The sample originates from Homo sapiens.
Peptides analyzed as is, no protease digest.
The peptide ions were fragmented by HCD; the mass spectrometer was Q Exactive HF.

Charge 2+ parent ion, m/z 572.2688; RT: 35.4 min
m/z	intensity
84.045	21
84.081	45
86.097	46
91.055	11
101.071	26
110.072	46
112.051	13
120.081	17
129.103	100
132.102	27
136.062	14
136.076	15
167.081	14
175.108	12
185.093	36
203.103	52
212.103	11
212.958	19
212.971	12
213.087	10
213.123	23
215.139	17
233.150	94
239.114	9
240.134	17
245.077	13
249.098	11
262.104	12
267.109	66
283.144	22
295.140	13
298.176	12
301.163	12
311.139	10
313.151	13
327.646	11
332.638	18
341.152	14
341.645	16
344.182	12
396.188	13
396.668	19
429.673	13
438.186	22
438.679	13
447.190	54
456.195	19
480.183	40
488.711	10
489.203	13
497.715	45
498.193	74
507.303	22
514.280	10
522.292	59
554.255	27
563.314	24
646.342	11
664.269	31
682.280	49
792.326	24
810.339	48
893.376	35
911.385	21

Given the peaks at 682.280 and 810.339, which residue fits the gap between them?
Measured gap 128.059 versus residue mass 128.059: a match to glutamine (Q).

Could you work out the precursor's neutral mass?
Subtract 1.00728 from the m/z and multiply the result by 2: 1142.523 Da.

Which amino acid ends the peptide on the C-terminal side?
L/I, that is, leucine or isoleucine.

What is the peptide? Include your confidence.
HESGSPSQTTL [0.99]

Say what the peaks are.
132.102 = y1, 233.150 = y2, 646.342 = y6, 267.109 = b2, 498.193 = b5, 682.280 = b7, 341.645 = b7^2+, 810.339 = b8, 911.385 = b9, 456.195 = b9^2+, 215.139 = y2-H2O, 249.098 = b2-H2O, 480.183 = b5-H2O, 664.269 = b7-H2O, 332.638 = b7-H2O^2+, 792.326 = b8-H2O, 396.668 = b8-H2O^2+, 893.376 = b9-H2O, 447.190 = b9-H2O^2+, 497.715 = b10-H2O^2+, 239.114 = a2, 167.081 = int. SP-H2O, 175.108 = int. TT-CO, 185.093 = int. SP, 203.103 = int. TT, 295.140 = int. PSQ-H2O, 313.151 = int. PSQ, 84.045 = imm(E-H2O), 86.097 = imm(L/I), 101.071 = imm(Q), 110.072 = imm(H)

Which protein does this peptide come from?
LIM/homeobox protein Lhx9 (LHX9, Q9NQ69), residues 383 to 393.

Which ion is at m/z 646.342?
You are looking at y6 at m/z 646.342, which corresponds to the last 6 residues (PSQTTL), charge 1+.

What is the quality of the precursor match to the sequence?
+2.3 ppm, based on a calculated m/z of 572.2675.